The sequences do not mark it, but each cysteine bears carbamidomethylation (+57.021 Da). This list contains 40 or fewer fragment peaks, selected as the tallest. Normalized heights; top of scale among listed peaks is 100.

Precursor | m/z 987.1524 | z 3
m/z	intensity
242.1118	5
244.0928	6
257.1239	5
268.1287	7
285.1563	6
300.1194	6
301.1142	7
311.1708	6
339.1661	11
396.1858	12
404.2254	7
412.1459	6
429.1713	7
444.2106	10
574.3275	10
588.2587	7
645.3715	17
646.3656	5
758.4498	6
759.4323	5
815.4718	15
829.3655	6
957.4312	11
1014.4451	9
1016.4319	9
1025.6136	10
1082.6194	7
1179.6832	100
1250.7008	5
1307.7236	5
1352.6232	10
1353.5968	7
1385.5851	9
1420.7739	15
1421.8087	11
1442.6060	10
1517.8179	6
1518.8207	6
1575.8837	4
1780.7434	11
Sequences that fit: {"QSSSLITHRRIHTGVRPHQCDECGK": "60%", "DGLQELRTGLATVEAQGFQASDMHAWK": "5%"}
Ions assigned (best match):
242.1118	5	unassigned
244.0928	6	unassigned
257.1239	5	unassigned
268.1287	7	unassigned
285.1563	6	unassigned
300.1194	6	unassigned
301.1142	7	unassigned
311.1708	6	unassigned
339.1661	11	unassigned
396.1858	12	unassigned
404.2254	7	unassigned
412.1459	6	unassigned
429.1713	7	unassigned
444.2106	10	unassigned
574.3275	10	unassigned
588.2587	7	unassigned
645.3715	17	unassigned
646.3656	5	unassigned
758.4498	6	unassigned
759.4323	5	b13(2+)
815.4718	15	unassigned
829.3655	6	unassigned
957.4312	11	unassigned
1014.4451	9	unassigned
1016.4319	9	unassigned
1025.6136	10	unassigned
1082.6194	7	unassigned
1179.6832	100	unassigned
1250.7008	5	unassigned
1307.7236	5	unassigned
1352.6232	10	unassigned
1353.5968	7	unassigned
1385.5851	9	y11
1420.7739	15	unassigned
1421.8087	11	unassigned
1442.6060	10	y12
1517.8179	6	b13
1518.8207	6	b13 13C
1575.8837	4	unassigned
1780.7434	11	unassigned

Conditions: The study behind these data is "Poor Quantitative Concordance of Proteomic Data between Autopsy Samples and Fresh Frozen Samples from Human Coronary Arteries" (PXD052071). The sample is from Homo sapiens. Sample conditions: material: left anterior descending coronary artery, proximal segment. Digestion: trypsin. Fragmentation by HCD; spectra measured on Q Exactive HF.